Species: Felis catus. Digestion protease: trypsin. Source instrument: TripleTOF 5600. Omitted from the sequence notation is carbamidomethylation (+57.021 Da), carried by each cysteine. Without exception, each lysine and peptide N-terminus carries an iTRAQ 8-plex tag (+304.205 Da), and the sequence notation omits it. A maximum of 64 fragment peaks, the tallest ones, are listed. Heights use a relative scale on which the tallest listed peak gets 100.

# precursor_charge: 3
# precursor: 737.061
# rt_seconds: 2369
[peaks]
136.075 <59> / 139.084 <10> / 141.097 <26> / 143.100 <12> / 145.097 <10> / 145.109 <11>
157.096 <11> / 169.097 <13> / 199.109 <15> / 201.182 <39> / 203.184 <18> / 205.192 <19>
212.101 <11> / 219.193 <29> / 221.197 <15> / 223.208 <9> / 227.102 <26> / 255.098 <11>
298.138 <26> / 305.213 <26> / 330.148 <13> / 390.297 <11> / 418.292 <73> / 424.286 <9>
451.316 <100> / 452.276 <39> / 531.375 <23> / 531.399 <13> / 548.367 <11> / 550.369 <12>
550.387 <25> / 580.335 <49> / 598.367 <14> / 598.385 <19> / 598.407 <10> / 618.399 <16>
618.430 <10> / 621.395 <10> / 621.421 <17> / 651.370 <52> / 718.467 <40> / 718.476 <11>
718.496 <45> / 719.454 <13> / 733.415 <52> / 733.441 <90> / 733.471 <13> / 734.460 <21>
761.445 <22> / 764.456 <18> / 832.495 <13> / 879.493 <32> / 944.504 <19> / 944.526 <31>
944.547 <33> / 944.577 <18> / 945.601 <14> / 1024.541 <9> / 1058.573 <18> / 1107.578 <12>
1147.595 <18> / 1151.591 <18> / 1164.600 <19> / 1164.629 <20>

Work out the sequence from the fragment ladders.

The precursor appears at m/z 737.061 with charge 3+; its neutral mass is 2208.161 Da.

The y series is read from the C-terminus and starts from water plus a proton (19.018):
y1 451.316: +432.298 = K(+304.21)
y2 598.385: +147.069 = F
y3 761.445: +163.060 = Y
y4 832.495: +71.050 = A
y6 1058.573: +226.078 = a gap consistent with E + P
Mass difference, last y ion to MH+: 1150.60 = an unresolved gap

b ladder, starting at 1.007 for a proton, read from the N-terminus:
b1 452.276: +451.269 = F with the terminal +304.21
b2 580.335: +128.059 = Q
b3 651.370: +71.035 = A
b4 764.456: +113.086 = L/I
b5 879.493: +115.037 = D
b ion 1151.591: +272.098 = an unresolved gap

The steps fix FQALD<gap 272.098><gap 226.078>AYFK, where a mass stands for residues that they leave open. Each L may be isoleucine.

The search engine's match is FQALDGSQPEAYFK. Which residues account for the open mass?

GSQ accounts for the 272.098 gap (calc. 272.112).
PE accounts for the 226.078 gap (calc. 226.095).
The whole peptide comes to 2208.168 Da, against 2208.161 measured.

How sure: 99%
Labelled peaks: 451.316: y1 | 598.385: y2 | 761.445: y3 | 832.495: y4 | 1058.573: y6 | 452.276: b1 | 580.335: b2 | 651.370: b3 | 764.456: b4 | 879.493: b5 | 1151.591: b8 | 944.504: y5-NH3 | 424.286: a1 | 298.138: int PEA | 136.075: immonium Y | 305.213: intact tag